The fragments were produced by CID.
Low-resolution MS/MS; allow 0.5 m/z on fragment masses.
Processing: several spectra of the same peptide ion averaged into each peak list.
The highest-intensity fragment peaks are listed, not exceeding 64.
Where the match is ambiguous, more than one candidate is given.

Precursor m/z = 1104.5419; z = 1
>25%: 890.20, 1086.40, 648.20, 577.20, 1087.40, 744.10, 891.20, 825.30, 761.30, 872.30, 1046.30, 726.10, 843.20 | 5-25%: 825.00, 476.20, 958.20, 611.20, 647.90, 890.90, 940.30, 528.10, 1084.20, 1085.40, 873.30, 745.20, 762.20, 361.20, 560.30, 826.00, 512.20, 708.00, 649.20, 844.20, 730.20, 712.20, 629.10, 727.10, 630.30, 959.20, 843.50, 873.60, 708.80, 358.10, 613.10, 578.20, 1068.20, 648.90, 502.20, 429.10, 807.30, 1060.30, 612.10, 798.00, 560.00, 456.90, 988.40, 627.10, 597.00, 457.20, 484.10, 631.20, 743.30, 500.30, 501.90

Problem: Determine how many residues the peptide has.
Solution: 10 residues long.

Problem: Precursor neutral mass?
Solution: 1103.535 Da, i.e. (m/z − 1.00728) × 1.

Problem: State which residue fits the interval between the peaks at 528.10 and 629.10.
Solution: Between the peaks lies a gap of 101.00, matching threonine (T), for which the residue mass is 101.05.

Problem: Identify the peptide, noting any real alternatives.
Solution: VDEIATDVDK (0.99)

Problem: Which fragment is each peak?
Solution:
361.20  y3
476.20  y4
528.10  b5
577.20  y5
578.20  y5 M+1
611.20  b6-18
612.10  b6-18 M+1
629.10  b6
648.20  y6
726.10  b7-18
727.10  b7-18 M+1
744.10  b7
745.20  b7 M+1
761.30  y7
762.20  y7 M+1
825.30  b8-18
843.20  b8
872.30  y8-18
873.30  y8-18 M+1
890.20  y8
940.30  b9-18
958.20  b9
959.20  b9 M+1
1086.40  precursor-18

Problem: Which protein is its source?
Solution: Aspartate carbamoyltransferase catalytic subunit (pyrB, P0A786), residues 271 to 280.

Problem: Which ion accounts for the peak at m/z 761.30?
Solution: The ion y7 gives the peak at m/z 761.30; it corresponds to the last 7 residues (IATDVDK), charge 1+.